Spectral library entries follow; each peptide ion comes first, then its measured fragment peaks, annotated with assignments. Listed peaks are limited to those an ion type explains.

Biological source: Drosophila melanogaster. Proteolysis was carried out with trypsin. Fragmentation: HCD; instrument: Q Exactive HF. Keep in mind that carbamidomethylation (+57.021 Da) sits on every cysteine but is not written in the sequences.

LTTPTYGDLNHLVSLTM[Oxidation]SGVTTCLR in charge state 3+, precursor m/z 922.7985
    197.129 71 b2-H2O
    199.108 17 internal TP
    213.160 9 internal LV
    215.139 26 b2
    298.176 59 b3-H2O
    448.234 9 y3
    549.280 24 y4
    650.329 85 y5
    749.402 36 y6
    806.424 64 y7
    893.448 100 y8
    976.491 31 y9-CH4SO
    1040.480 34 y9
    1045.521 10 y19^2
    1046.028 17 y19^2 isotope
    1127.048 10 y20^2
    1127.552 19 y20^2 isotope
    1141.534 50 y10
    1177.575 10 y21^2
    1178.083 17 y21^2 isotope
    1226.116 37 y22^2
    1254.609 17 y11
    1276.634 10 y23^2
    1277.651 62 y12-CH4SO
    1341.652 61 y12
    1376.718 47 y13-CH4SO
    1440.722 39 y13
    1553.789 16 y14
Certainty: very high, 99%

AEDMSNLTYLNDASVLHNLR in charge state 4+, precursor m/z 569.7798
    159.113 27 internal SV-CO
    173.092 16 a2
    175.119 17 y1
    184.071 6 internal SN-H2O
    187.108 16 internal SV
    201.087 15 b2
    202.082 9 internal SN
    219.079 7 internal MS
    230.077 47 internal ND
    237.123 19 internal TY-CO
    265.118 5 internal TY
    270.155 8 y4^2
    288.202 5 y2
    301.114 18 internal NDA
    316.112 20 b3
    388.146 8 internal NDAS
    402.244 27 y3
    419.747 8 y7^2
    455.271 14 y8^2
    512.780 9 y9^2
    539.303 70 y4
    561.286 6 y10-NH3^2
    626.341 6 y11^2
    631.205 5 b6-NH3
    648.230 7 b6
    652.389 100 y5
    751.461 40 y6
    838.489 100 y7
    909.526 43 y8
    1024.541 7 y9
    1138.583 20 y10
    1251.683 6 y11
Certainty: very high, 99%

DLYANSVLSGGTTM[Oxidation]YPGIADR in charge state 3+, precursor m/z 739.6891
    175.119 22 y1
    201.123 50 a2
    202.084 3 internal NS
    229.119 20 b2
    235.107 4 internal YA
    249.090 3 internal TM[Oxidation]
    290.146 4 y2
    301.152 6 internal NSV
    361.185 14 y3
    372.190 4 internal ANSV
    392.181 19 b3
    463.217 4 b4
    531.287 18 y5
    628.343 100 y6
    646.282 4 b6-H2O
    664.293 7 b6
    791.407 39 y7
    874.437 10 y8-CH4SO
    938.441 15 y8
    986.447 9 y19-NH3^2
    1039.493 12 y9
    1190.584 4 y12-CH4SO
    1323.586 8 y13-H2O
    1341.596 9 y13
    1454.687 4 y14
Certainty: very high, 99%